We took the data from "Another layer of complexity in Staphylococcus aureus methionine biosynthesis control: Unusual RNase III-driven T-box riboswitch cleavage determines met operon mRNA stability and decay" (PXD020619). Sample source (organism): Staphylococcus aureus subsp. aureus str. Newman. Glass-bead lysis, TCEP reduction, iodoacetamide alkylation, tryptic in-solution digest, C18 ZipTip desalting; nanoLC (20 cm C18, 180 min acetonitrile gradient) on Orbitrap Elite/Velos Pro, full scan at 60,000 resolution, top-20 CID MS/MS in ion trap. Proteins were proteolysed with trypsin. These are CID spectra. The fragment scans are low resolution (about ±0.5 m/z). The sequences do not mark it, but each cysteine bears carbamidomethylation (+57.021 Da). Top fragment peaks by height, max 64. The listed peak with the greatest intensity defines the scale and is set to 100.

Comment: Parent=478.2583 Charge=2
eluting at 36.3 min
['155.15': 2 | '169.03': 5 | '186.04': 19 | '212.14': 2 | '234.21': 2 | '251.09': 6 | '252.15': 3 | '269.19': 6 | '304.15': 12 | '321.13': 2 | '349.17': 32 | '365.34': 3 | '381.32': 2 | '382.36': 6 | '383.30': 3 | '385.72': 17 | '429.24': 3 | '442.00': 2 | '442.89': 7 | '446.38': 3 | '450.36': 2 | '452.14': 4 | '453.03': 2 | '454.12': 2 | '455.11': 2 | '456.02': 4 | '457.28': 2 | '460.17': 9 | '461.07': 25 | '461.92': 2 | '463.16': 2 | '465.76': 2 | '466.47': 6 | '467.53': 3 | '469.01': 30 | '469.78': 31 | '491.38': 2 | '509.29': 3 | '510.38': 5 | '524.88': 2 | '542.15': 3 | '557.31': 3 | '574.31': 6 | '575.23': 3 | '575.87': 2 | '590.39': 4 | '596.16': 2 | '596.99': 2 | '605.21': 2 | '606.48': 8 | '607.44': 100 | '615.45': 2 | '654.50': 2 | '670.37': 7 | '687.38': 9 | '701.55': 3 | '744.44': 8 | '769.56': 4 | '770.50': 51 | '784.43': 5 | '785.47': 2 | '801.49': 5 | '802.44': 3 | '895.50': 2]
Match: ANYPQLNK[Label:13C(6)15N(2)]
P(correct): 0.99
Mods: a heavy SILAC label on K8
Calculated monoisotopic mass: 954.5014 Da
Precursor mass error: +0.6 ppm
Share of listed intensity explained: 68%
Backbone bonds with an ion: 7 of 7
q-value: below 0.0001
From protein: Putative peptidyl-prolyl cis-trans isomerase (SAV0954, Q99VD4)
Organism: Staphylococcus aureus
Measured neutral mass: 954.502 Da
Stretches of unproven order: none
Fragment ions: y5 607.44, y6 770.50, b3 349.17, parent-H2O²⁺ 469.01, b2 186.04, y6²⁺ 385.72, y5²⁺ 304.15, b6 687.38, b6-NH3 670.37, y7²⁺ 442.89, b5 574.31, y3 382.36, y2 269.19, b7-NH3 784.43, y4 510.38, b7 801.49, b2-NH3 169.03, y5-NH3 590.39, y3-NH3 365.34, b5-NH3 557.31, b5 iso1 575.23, b7 iso1 802.44, b4 446.38, b4-NH3 429.24, a3 321.13, y1 155.15, b7-NH3 iso1 785.47